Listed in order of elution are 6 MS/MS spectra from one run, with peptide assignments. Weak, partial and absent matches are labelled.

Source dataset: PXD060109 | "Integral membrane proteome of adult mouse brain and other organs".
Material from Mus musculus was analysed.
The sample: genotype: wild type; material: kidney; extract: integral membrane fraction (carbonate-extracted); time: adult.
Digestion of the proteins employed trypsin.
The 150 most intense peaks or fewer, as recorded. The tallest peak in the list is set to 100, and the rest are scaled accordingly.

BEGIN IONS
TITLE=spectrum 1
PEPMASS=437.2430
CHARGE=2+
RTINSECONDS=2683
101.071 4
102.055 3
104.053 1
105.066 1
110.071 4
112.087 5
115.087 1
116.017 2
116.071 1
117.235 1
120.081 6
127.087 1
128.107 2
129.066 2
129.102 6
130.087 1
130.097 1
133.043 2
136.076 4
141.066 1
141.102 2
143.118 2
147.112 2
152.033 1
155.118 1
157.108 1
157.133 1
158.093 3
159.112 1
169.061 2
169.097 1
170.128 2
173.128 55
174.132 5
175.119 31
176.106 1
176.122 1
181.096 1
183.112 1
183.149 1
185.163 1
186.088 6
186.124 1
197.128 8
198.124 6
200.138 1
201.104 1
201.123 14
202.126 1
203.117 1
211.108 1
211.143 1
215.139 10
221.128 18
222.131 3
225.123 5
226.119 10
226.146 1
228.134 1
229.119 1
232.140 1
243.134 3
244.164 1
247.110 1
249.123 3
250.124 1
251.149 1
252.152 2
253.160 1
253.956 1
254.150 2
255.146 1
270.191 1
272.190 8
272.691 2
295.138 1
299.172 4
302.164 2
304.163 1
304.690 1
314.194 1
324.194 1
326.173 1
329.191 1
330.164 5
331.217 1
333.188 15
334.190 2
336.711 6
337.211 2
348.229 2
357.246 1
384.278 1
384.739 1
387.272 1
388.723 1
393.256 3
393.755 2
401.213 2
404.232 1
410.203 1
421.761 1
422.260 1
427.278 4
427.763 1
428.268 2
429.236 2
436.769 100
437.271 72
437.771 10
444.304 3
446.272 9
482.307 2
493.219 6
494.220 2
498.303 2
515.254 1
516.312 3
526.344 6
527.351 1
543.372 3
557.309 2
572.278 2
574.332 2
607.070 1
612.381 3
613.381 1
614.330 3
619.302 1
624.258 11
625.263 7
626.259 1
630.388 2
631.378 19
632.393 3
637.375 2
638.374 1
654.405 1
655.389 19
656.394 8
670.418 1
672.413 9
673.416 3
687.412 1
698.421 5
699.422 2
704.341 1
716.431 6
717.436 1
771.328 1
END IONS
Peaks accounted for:
mz,ion
175.119,y1
333.188,y3
446.272,y4
574.332,y5
243.134,b2
157.108,y1-H2O
158.093,y1-NH3
557.309,y5-NH3
614.330,y6-NH3
225.123,b2-H2O
410.203,b4-H2O
102.055,a1
215.139,a2
101.071,imm Q
112.087,imm R-NH3
176.122,y1+i
334.190,y3+i
Assignment: ELGQIGTR, probability 75%
Measured neutral mass: 872.471 Da

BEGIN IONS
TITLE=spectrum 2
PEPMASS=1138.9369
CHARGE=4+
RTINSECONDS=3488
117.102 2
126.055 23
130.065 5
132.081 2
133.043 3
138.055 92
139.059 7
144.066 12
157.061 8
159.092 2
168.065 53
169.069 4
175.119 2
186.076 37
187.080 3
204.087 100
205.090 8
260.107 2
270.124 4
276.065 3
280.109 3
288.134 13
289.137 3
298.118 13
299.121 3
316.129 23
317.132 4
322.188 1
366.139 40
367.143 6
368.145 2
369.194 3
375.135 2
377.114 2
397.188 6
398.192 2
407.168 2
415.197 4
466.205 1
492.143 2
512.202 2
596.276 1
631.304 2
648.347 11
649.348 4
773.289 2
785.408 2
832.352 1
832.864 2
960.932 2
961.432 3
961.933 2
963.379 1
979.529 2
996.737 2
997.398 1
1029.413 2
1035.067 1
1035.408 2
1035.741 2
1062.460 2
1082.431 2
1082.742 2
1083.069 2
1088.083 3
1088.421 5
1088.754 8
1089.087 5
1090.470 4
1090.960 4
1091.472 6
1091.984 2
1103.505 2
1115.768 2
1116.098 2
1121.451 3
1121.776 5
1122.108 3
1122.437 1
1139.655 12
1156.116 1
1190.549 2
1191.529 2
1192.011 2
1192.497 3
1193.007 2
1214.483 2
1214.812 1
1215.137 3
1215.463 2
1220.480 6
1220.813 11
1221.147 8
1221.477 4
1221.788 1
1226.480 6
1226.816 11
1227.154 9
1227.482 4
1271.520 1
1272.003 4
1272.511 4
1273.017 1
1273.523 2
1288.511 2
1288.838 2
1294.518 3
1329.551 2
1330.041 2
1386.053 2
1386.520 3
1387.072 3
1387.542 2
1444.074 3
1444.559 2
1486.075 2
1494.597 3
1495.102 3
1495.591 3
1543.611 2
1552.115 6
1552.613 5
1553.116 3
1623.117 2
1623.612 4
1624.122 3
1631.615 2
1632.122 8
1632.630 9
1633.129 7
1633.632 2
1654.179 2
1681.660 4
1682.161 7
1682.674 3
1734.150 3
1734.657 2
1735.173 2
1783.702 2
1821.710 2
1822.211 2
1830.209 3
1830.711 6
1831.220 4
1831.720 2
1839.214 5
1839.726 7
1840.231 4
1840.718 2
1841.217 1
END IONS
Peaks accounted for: none made
Assignment: no reliable match
Measured neutral mass: 4551.718 Da

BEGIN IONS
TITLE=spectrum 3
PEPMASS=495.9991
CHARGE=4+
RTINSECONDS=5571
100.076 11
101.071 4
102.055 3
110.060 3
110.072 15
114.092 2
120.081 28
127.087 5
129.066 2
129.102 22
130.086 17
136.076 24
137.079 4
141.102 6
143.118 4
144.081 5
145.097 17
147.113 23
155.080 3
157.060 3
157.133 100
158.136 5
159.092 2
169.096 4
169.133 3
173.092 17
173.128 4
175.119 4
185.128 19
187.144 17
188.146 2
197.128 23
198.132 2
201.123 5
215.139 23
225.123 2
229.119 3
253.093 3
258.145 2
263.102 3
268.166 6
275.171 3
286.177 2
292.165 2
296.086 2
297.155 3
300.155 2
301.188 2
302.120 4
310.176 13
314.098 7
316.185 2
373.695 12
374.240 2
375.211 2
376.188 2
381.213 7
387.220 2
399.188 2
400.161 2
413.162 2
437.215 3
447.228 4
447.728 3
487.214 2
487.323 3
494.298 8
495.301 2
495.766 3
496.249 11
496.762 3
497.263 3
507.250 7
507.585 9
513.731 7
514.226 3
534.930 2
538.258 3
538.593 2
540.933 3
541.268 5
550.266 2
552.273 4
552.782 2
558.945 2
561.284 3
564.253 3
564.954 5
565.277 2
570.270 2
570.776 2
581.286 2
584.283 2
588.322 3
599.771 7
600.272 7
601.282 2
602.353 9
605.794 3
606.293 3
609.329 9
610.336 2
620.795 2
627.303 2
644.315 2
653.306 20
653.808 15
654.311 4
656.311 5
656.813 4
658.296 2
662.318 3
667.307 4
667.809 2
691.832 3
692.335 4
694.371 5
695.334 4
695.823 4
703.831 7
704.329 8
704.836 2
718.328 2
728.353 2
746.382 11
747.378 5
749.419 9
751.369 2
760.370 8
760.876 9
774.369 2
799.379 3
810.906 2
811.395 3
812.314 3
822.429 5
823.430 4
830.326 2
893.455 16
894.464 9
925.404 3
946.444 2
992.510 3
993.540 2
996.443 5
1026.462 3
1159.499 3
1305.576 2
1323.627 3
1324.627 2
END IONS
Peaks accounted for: none made
Assignment: no confident match
Measured neutral mass: 1979.967 Da

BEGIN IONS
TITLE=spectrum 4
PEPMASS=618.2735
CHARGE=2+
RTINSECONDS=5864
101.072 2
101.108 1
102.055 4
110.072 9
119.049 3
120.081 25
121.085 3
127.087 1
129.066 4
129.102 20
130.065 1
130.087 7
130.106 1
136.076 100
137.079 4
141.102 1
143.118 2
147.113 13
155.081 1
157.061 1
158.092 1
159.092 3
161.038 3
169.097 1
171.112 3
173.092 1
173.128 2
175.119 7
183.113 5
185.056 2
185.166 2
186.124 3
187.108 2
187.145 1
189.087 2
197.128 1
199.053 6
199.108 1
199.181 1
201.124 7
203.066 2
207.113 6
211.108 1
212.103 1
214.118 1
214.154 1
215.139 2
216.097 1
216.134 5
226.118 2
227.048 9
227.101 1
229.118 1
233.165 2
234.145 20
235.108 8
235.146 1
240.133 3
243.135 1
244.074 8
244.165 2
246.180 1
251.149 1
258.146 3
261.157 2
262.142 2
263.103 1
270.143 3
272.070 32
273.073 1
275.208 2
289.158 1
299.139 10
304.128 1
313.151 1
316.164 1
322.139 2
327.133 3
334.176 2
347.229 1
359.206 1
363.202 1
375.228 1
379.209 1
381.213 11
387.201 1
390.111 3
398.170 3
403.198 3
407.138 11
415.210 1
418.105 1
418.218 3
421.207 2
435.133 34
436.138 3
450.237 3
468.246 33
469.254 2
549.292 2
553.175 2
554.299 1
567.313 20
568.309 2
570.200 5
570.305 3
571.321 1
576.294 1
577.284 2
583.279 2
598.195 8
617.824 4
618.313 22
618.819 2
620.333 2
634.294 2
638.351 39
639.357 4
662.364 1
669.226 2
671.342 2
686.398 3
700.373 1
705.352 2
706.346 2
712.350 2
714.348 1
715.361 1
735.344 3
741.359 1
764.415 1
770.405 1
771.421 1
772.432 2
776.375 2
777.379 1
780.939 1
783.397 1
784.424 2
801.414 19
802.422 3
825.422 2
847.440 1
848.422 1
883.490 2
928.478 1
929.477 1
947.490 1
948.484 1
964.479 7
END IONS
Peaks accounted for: none made
Assignment: none found
Measured neutral mass: 1234.532 Da

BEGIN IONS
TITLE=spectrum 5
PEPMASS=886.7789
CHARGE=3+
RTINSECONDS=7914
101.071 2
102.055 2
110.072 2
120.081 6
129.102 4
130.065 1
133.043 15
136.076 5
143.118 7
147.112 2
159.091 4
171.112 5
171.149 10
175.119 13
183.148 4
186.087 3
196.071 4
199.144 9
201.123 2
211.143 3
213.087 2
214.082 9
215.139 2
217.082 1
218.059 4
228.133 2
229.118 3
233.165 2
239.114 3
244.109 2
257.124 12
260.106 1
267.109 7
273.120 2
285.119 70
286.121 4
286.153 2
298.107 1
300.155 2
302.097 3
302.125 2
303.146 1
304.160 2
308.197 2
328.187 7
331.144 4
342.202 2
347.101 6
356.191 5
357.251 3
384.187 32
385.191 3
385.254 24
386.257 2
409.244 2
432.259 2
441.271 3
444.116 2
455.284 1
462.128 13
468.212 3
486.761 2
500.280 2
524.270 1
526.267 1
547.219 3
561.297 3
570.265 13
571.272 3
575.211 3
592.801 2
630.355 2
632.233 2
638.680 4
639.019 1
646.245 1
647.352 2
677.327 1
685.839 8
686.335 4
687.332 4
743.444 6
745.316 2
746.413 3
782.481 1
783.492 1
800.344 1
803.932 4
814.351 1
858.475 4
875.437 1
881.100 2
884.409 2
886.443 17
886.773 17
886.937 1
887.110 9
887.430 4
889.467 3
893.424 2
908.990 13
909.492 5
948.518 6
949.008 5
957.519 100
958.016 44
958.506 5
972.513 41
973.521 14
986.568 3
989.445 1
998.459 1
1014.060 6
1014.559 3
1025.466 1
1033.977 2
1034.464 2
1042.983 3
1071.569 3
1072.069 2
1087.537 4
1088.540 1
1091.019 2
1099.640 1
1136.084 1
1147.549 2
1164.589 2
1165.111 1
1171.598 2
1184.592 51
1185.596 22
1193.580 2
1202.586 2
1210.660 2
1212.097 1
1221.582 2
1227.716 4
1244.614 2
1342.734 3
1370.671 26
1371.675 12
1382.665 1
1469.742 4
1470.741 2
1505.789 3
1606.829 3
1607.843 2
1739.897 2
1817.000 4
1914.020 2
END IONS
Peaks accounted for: none made
Assignment: unknown
Measured neutral mass: 2657.315 Da
Some peaks fit a peptide that may have been co-isolated: AVC[Carbamidomethyl]GEDLPPLTYDQLKDLNLLDR [z=3] - b2 171.112, y1 175.119, b3 331.144, y5 630.355, b6 632.233, y6 743.444, b7 745.316, y8 986.568, y9 1099.640, y11 1342.734, y12 1505.789

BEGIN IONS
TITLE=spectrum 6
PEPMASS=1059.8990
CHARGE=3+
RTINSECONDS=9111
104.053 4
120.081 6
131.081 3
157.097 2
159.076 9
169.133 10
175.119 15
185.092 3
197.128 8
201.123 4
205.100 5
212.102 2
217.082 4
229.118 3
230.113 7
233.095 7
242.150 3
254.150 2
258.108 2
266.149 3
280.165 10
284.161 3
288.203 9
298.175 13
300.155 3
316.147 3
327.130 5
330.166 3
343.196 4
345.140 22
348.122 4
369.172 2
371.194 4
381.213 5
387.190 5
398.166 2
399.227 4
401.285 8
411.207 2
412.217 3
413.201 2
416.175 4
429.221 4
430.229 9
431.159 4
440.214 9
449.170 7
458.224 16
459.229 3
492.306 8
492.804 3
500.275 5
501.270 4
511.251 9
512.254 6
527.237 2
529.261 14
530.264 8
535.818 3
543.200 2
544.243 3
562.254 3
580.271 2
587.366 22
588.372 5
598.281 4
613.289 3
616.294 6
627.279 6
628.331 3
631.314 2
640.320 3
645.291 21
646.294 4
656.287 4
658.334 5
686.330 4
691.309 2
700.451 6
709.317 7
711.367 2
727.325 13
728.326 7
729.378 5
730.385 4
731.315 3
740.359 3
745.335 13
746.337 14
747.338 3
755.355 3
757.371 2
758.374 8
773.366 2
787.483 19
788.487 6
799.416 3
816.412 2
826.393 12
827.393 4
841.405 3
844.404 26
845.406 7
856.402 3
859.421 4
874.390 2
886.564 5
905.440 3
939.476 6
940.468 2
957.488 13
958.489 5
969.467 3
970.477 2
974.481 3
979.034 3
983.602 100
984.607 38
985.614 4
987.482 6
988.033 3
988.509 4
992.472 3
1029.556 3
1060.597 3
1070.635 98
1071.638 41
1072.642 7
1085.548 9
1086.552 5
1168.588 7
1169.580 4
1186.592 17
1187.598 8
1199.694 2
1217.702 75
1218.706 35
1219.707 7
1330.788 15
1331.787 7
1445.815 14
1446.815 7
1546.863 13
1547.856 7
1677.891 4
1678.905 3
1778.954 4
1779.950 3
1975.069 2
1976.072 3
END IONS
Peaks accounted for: none made
Assignment: no peptide assigned
Measured neutral mass: 3176.675 Da